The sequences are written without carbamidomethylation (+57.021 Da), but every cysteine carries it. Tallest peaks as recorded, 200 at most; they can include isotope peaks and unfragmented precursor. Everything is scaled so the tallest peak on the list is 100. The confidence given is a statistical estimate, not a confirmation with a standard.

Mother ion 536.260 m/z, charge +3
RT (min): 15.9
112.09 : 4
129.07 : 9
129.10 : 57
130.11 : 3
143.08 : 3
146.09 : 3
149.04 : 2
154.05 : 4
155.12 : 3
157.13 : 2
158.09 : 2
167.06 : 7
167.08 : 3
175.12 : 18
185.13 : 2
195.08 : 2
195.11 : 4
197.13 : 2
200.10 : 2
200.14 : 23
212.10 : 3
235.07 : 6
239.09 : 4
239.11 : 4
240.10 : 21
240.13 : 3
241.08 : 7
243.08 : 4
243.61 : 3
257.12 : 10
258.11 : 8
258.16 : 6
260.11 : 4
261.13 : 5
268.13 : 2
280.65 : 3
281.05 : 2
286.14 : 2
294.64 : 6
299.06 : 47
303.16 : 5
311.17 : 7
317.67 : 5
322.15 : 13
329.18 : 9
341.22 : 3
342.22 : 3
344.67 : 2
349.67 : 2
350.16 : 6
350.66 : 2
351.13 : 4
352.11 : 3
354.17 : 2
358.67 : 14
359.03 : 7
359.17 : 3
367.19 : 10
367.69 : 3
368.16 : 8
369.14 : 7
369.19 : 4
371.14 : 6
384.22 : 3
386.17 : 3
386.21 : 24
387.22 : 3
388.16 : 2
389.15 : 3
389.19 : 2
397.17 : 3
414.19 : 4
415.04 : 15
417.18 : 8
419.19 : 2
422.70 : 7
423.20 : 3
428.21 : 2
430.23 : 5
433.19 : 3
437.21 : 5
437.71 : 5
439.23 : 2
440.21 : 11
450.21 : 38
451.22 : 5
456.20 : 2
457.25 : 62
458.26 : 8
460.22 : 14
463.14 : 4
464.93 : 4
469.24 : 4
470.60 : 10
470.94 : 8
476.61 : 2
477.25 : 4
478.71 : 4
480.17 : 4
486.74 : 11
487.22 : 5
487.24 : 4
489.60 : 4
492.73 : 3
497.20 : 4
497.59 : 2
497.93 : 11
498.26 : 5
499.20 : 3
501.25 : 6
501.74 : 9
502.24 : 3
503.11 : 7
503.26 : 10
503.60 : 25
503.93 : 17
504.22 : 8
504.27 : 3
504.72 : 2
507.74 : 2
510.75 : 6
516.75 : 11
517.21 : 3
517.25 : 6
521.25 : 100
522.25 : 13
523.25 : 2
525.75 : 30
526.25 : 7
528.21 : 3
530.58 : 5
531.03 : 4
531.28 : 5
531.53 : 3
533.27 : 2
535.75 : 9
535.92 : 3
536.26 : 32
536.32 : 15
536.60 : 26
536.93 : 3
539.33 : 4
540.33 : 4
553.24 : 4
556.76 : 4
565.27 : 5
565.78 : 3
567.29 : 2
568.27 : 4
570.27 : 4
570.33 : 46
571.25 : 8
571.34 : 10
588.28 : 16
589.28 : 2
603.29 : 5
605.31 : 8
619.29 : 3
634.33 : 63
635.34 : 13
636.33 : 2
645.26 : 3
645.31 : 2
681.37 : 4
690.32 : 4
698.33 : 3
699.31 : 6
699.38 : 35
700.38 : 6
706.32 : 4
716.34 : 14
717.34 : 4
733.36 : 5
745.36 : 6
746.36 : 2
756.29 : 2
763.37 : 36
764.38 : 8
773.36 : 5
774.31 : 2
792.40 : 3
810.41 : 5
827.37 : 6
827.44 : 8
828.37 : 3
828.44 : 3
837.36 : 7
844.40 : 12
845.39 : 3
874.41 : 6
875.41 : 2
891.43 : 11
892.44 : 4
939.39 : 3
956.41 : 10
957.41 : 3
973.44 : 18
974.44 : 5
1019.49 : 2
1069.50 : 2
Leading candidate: AKEMQQQELAQM[+15.9949]R
Confidence: high, 99%
Mods: oxidation on M12
Molecular formula: C64H111N21O23S2
Calculated monoisotopic mass: 1605.7603 Da
Share of listed intensity explained: 60%
Source protein: Transcription initiation factor TFIID subunit 4 (TAF4, O00268)
Location: 988-1000
Observed mass: 1605.758 Da
Order taken from the database: A1-K2
What each peak is: 112.09 is imm(R-NH3), 157.13 is internal LA-CO, 158.09 is y1-NH3, 175.12 is y1, 185.13 is internal LA, 200.10 is internal AQ, 200.14 is b2, 240.10 is internal QE-H2O, 257.12 is internal QQ, 258.11 is internal QE, 258.16 is y2-CH4SO, 260.11 is internal MQ, 261.13 is y4 2+, 294.64 is b5 2+, 311.17 is b3-H2O, 317.67 is y5 2+, 322.15 is y2, 329.18 is b3, 349.67 is b6-H2O 2+, 350.16 is b6-NH3 2+, 350.66 is b6-NH3 2+ isotope, 358.67 is b6 2+, 359.17 is b6 2+ isotope, 368.16 is internal QQE-H2O, 371.14 is internal EMQ-H2O, 386.17 is internal QQE, 386.21 is y3-CH4SO, 387.22 is y3-CH4SO isotope, 388.16 is internal MQQ, 389.15 is internal EMQ, 389.19 is internal KEM, 414.19 is b7-NH3 2+, 422.70 is b7 2+, 423.20 is b7 2+ isotope, 433.19 is y3-NH3, 437.21 is y7-H2O 2+, 437.71 is y7-H2O 2+ isotope, 450.21 is y3, 451.22 is y3 isotope, 457.25 is y4-CH4SO, 458.26 is y4-CH4SO isotope, 460.22 is b4, 478.71 is b8-NH3 2+, 487.22 is b8 2+, 501.25 is y8-H2O 2+, 501.74 is y8-NH3 2+, 502.24 is y8-NH3 2+ isotope, 504.22 is y4-NH3, 517.21 is internal EMQQ, 517.25 is internal KEMQ, 521.25 is y4, 522.25 is y4 isotope, 523.25 is y4 2nd isotope, 530.58 is p-NH3 3+, 536.26 is p 3+, 536.60 is p 3+ isotope, 536.93 is p 3+ 2nd isotope, 565.27 is y9-H2O 2+, 565.78 is y9-H2O 2+ isotope, 570.27 is b5-H2O, 570.33 is y5-CH4SO, 571.25 is b5-NH3, 571.34 is y5-CH4SO isotope, 588.28 is b5, 589.28 is b5 isotope, 634.33 is y5, 635.34 is y5 isotope, 698.33 is b6-H2O, 699.31 is b6-NH3, 699.38 is y6-CH4SO, 700.38 is y6-CH4SO isotope, 716.34 is b6, 717.34 is b6 isotope, 745.36 is y6-H2O, 746.36 is y6-H2O isotope, 763.37 is y6, 764.38 is y6 isotope, 827.37 is b7-NH3, 827.44 is y7-CH4SO, 828.44 is y7-CH4SO isotope, 844.40 is b7, 874.41 is y7-NH3, 875.41 is y7-NH3 isotope, 891.43 is y7, 892.44 is y7 isotope, 956.41 is b8-NH3, 957.41 is b8-NH3 isotope, 973.44 is b8, 974.44 is b8 isotope, 1019.49 is y8, 1069.50 is b9-NH3

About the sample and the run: The sample originates from Homo sapiens. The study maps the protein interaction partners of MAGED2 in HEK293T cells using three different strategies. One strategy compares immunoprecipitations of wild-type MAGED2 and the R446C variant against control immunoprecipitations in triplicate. The peptides result from digestion with trypsin. MS2 fragmentation method: HCD.